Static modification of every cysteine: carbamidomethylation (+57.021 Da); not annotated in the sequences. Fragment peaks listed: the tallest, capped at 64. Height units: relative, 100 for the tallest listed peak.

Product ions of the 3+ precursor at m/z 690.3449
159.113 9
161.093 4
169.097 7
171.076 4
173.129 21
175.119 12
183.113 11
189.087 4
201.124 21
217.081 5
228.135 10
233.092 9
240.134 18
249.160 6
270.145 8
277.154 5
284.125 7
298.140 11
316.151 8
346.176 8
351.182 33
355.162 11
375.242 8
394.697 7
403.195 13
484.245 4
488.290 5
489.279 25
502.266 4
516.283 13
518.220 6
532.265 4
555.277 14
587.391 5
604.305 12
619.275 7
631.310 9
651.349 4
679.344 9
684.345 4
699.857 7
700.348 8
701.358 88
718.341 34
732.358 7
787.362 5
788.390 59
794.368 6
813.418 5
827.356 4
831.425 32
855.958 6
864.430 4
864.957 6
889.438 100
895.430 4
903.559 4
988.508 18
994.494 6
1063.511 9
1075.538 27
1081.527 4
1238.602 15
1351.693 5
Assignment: VTDPAAYLYSVTSPDNSLR
Certainty: very high, 99%
Modified residues: none
Elemental formula: C91H141N23O32
Mass error: +0.8 ppm
Explained intensity: 82%
Backbone bonds with an ion: 14 of 18
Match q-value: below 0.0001
Protein: Protein HflK (hflK, A0A6L9JV87)
Location: 159-177
Protein's organism: Photorhabdus laumondii
Residues the ladder does not order: V1-T2, P4-A5, N16-L18
Fragment matches:
| m/z | ion |
|---|---|
| 161.09 | int. TS-CO |
| 169.10 | int. PA |
| 171.08 | int. TS-H2O |
| 173.13 | a2 |
| 175.12 | y1 |
| 183.11 | b2-H2O |
| 189.09 | int. TS |
| 201.12 | b2 |
| 217.08 | int. TD |
| 240.13 | int. PAA |
| 249.16 | int. YL-CO |
| 277.15 | int. YL |
| 284.13 | int. DPA |
| 298.14 | b3-H2O |
| 316.15 | b3 |
| 351.18 | y6^2+ |
| 355.16 | int. DPAA |
| 394.70 | y7^2+ |
| 403.20 | int. PAAY |
| 484.25 | b5 |
| 489.28 | y4 |
| 516.28 | int. PAAYL |
| 555.28 | b6 |
| 604.31 | y5 |
| 679.34 | int. PAAYLY |
| 684.35 | precursor-H2O^3+ |
| 701.36 | y6 |
| 718.34 | b7 |
| 788.39 | y7 |
| 813.42 | b8-H2O |
| 831.43 | b8 |
| 889.44 | y8 |
| 988.51 | y9 |
| 994.49 | b9 |
| 1063.51 | b10-H2O |
| 1075.54 | y10 |
| 1081.53 | b10 |
| 1238.60 | y11 |
| 1351.69 | y12 |

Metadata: This sample is of Photorhabdus laumondii origin. The study examines how the Hfq-dependent small RNA ArcZ controls specialized metabolite production in entomopathogenic bacteria by base-pairing with the mRNA of the repressor HexA. Label-free proteomics of bacterial cell pellets was used alongside transcriptomics to describe the regulon. enzyme=trypsin. Instrument of acquisition: Q Exactive.